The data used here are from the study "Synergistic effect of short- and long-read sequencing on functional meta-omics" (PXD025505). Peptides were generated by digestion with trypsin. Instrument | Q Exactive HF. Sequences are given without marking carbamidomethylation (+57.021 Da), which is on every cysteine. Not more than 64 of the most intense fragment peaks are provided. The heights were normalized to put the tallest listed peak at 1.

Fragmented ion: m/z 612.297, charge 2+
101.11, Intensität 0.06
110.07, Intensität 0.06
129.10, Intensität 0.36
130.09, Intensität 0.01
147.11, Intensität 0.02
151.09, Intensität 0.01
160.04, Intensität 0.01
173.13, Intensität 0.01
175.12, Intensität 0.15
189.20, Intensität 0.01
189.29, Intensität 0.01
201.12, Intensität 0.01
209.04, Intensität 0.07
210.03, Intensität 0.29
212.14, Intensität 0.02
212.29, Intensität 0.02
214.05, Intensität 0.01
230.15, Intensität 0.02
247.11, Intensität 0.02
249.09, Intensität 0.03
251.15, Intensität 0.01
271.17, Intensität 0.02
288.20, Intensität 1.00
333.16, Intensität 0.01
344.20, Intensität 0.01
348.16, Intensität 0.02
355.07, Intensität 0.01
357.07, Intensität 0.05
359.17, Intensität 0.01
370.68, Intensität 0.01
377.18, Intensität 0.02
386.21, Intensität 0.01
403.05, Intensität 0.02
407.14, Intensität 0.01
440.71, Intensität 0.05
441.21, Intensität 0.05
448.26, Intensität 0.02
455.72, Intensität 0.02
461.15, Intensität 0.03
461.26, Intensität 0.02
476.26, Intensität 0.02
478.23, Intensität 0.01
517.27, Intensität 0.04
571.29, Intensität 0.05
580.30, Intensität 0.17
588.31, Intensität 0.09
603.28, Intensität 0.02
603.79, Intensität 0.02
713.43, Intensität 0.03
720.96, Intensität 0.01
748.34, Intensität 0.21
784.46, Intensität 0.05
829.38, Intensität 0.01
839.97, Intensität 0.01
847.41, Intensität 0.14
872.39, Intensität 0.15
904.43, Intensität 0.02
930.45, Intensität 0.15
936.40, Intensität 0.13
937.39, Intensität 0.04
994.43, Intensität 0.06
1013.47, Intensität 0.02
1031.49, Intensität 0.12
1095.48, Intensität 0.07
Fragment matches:
a1 101.11
y1 175.12
b2-H2O 212.14
b2 230.15
int M[+15.9949]V 247.11
int TM[+15.9949] 249.09
y2-NH3 271.17
y2 288.20
int TM[+15.9949]V 348.16
b3 377.18
y3-NH3 386.21
int M[+15.9949]VC 407.14
a4 448.26
b4 476.26
y5 517.27
y6-NH3 571.29
parent-CH4SO++ 580.30
y6 588.31
parent-H2O++ 603.28
parent-NH3++ 603.79
y7 748.34
y8 847.41
y9-CH4SO 930.45
b9 936.40
y9 994.43
y10-CH4SO 1031.49
y10 1095.48
Candidates:
1. KTM[+15.9949]VCAGGDIR 0.99
Chemical formula: C48H86N16O17S2; Intensity explained: 63%; Backbone bonds with an ion: 8 of 10; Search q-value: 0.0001; Order not shown by the fragments: G7-D9